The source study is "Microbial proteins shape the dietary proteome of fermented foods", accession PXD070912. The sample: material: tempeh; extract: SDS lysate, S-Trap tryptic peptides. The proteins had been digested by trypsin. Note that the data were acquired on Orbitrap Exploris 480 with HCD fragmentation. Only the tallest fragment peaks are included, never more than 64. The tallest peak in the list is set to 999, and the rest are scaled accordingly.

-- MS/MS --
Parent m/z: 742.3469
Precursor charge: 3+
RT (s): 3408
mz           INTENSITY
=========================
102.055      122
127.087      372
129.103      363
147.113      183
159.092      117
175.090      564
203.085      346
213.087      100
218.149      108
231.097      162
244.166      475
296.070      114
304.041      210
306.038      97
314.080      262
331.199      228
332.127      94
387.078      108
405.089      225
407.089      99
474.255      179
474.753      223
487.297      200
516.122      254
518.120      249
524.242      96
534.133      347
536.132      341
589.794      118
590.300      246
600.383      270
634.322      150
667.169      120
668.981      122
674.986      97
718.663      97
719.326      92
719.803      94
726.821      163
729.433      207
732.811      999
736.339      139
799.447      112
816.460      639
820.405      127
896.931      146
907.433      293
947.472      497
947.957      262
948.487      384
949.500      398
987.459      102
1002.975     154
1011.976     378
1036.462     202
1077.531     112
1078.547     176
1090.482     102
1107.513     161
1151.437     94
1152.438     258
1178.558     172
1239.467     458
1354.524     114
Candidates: {"AMETGKDGKEAAESWTEWAK": "99%"}
Modified residues: none
Molecular formula: C96H145N25O34S
Precursor error: +3.7 ppm
Explained intensity: 29%
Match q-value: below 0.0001
Neutral mass: 2224.019 Da
Identified fragments: a2 (175.090), y18++ (1011.976), y1-H2O (129.103), b2 (203.085), y7 (907.433), y8 (1036.462), y1 (147.113), y10 (1178.558), y9 (1107.513), y18-H2O++ (1002.975), y5 (634.322), y16++ (896.931), precursor-H2O+++ (736.339), y6 (820.405), E immonium (102.055), W immonium (159.092), y2 (218.149), y9-NH3 (1090.482), y19+++ (718.663), y18+++ (674.986), b10++ (524.242), b3 (332.127)